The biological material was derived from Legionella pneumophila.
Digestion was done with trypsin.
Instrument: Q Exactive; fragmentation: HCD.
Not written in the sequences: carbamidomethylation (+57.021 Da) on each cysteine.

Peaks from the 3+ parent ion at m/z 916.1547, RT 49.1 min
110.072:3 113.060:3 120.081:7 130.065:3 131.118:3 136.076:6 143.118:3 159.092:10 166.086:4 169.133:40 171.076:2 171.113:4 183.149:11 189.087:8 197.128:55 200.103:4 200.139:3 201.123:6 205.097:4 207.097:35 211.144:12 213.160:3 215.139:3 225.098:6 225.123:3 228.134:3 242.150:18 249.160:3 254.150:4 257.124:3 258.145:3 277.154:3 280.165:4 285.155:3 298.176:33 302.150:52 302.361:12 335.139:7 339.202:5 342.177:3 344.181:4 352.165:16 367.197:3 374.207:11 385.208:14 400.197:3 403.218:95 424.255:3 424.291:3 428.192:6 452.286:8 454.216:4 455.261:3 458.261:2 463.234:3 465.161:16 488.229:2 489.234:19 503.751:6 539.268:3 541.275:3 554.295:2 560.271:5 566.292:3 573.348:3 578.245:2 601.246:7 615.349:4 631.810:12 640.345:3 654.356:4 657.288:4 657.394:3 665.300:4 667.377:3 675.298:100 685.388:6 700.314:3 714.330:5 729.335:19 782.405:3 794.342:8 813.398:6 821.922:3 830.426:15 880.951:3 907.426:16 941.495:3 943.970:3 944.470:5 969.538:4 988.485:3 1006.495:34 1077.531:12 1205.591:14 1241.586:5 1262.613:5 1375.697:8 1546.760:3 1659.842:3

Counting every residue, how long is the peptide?
Residues: 28.

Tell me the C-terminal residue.
Serine, written S.

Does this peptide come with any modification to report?
No, there is none to report.

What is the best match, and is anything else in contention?
HSPTNQELVAQGLGNITSGLVGGIPVTS
Certainty: 0.99
Also possible: none

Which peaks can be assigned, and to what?
  110.072 H immonium
  189.087 y2-H2O
  207.097 y2
  225.098 b2
  228.134 GLG internal
  257.124 AQG internal
  258.145 SGL internal
  280.165 PVT-H2O internal
  285.155 LGN internal
  298.176 PVT internal
  342.177 GLGN internal
  385.208 y4-H2O
  403.218 y4
  454.216 b8++
  503.751 b9++
  539.268 b10++
  631.810 b12++
  665.300 b6
  794.342 b7
  830.426 b16++
  880.951 b17++
  907.426 b8
  943.970 b19-H2O++
  944.470 b19-NH3++
  988.485 b9-H2O
  1006.495 b9
  1077.531 b10
  1205.591 b11
  1262.613 b12
  1375.697 b13
  1546.760 b15
  1659.842 b16

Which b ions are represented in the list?
b2, b6, b7, b8, b9, b10, b11, b12, b13, b15, b16 and b17.